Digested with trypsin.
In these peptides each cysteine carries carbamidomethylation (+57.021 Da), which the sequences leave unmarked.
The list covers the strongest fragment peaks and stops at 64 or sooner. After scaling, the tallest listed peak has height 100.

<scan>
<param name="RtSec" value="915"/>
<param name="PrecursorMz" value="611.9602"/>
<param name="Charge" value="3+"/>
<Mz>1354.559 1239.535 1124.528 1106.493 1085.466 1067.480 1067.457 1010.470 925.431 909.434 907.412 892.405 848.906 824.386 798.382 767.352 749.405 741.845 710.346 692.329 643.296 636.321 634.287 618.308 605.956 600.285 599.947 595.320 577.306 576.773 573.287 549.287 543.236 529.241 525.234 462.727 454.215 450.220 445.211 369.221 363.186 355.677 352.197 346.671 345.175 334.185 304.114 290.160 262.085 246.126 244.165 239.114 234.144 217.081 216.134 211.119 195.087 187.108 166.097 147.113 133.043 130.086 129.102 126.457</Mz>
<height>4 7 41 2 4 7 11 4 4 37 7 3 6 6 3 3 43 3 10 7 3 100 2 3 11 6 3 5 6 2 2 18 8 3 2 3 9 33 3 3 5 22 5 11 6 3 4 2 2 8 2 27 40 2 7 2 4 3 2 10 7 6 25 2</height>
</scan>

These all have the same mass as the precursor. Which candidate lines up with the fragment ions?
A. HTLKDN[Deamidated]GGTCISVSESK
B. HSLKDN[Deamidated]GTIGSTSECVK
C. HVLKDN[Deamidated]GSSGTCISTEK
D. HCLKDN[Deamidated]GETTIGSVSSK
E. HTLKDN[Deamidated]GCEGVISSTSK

A, namely HTLKDN[Deamidated]GGTCISVSESK. Matched ions (b and y): 23 for A, 2 for B, 2 for C, 3 for D and 13 for E.

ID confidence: 99%
Interpreted peaks: y1-H2O at 129.102 | y1-NH3 at 130.086 | imm(C(cam)) at 133.043 | y1 at 147.113 | int(SV) at 187.108 | a2 at 211.119 | y2-H2O at 216.134 | int(SE) at 217.081 | y2 at 234.144 | b2 at 239.114 | int(TC) at 262.085 | int(SES) at 304.114 | b3-H2O at 334.185 | y3-H2O at 345.175 | b6-H2O++ at 346.671 | b3 at 352.197 | b6++ at 355.677 | y3 at 363.186 | y4 at 450.220 | b9-H2O++ at 454.215 | b10++ at 543.236 | y5 at 549.287 | b5-H2O at 577.306 | b5 at 595.320 | parent-H2O+++ at 605.956 | y6-H2O at 618.308 | b12-H2O++ at 634.287 | y6 at 636.321 | b12++ at 643.296 | b6-H2O at 692.329 | b6 at 710.346 | y14++ at 741.845 | y7 at 749.405 | y15++ at 798.382 | b8 at 824.386 | y16++ at 848.906 | y8-NH3 at 892.405 | y8 at 909.434 | b9 at 925.431 | y9 at 1010.470 | b10-H2O at 1067.457 | b10 at 1085.466 | y11 at 1124.528